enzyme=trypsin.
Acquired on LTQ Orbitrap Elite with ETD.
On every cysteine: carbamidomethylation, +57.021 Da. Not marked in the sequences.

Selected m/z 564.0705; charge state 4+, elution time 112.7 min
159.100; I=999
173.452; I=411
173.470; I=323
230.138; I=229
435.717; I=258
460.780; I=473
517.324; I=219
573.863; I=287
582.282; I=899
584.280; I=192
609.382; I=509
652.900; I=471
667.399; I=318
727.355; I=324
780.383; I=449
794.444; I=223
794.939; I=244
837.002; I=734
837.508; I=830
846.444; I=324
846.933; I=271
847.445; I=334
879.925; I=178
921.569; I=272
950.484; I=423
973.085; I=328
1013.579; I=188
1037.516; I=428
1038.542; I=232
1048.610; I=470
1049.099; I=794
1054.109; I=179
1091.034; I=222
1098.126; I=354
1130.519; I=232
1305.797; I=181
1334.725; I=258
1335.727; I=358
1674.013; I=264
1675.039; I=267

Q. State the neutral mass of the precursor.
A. 2252.253 Da, obtained as 4 × (m/z − 1.00728).

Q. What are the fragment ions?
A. z1+ +R (159.10), z2+ +A (230.14), z6+ (667.40), z8++ +RP (460.78), z9++ +L (517.32), z10++ +L (573.86), z11++ +A (609.38), z12++ +S (652.90), z16++ (837.00), c5+ (582.28), c7+ +TP (780.38), c9+ +LG (950.48), c10+ +S (1037.52), c13+ +ALL (1334.73), c15++ +RP (794.44), z8+H+ (921.57), z12+H+ (1305.80), z16+H+ (1674.01), c15++ iso1 (794.94), z16++ iso1 (837.51), c13+ iso1 (1335.73)

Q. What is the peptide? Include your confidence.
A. MYGGRTPLGSALLRPNPILAR (near certain, 99%)

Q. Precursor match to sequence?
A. From the calculated m/z, 564.0717, an error of -2.1 ppm follows.

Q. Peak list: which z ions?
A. z1, z2, z6, z8, z9, z10, z11, z12 and z16.

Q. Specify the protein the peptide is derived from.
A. NF-kappa-B inhibitor beta (Nfkbib, Q60778), residues 271 to 291.